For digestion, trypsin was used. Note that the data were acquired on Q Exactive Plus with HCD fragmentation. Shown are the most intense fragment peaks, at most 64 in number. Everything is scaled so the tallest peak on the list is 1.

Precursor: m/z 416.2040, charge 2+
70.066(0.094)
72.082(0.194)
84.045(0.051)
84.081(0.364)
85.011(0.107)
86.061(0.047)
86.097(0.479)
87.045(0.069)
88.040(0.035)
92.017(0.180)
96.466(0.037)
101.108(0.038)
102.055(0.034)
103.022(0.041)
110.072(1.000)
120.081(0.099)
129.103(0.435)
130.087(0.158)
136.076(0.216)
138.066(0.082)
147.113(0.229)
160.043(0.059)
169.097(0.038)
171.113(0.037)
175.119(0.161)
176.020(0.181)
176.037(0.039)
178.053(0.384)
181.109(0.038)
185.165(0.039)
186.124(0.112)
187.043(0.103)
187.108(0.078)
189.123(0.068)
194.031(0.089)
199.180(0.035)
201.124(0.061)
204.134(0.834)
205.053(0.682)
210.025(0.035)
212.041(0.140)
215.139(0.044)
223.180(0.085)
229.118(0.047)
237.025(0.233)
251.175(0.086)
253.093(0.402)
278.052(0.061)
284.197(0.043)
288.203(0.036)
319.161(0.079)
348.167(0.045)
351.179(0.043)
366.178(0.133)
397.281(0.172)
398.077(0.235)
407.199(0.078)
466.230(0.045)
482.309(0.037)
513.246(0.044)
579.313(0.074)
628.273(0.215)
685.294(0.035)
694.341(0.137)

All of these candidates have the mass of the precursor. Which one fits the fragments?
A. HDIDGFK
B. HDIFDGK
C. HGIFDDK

B, which is HDIFDGK. Compare the matched b and y ions: 7 for A, 11 for B and 4 for C.

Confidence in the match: high
Ion assignments: 110.072 imm(H), 204.134 y2, 86.097 imm(L/I), 129.103 y1-H2O, 253.093 b2, 84.081 imm(K-NH3), 147.113 y1, 628.273 b5, 130.087 y1-NH3, 694.341 y6, 366.178 b3, 186.124 y2-H2O, 120.081 imm(F), 319.161 y3, 187.108 y2-NH3, 407.199 precursor-H2O(2+), 579.313 y5, 201.124 int(DI-CO), 229.118 int(DI), 348.167 b3-H2O, 466.230 y4, 513.246 b4, 101.108 imm(K), 88.040 imm(D), 685.294 b6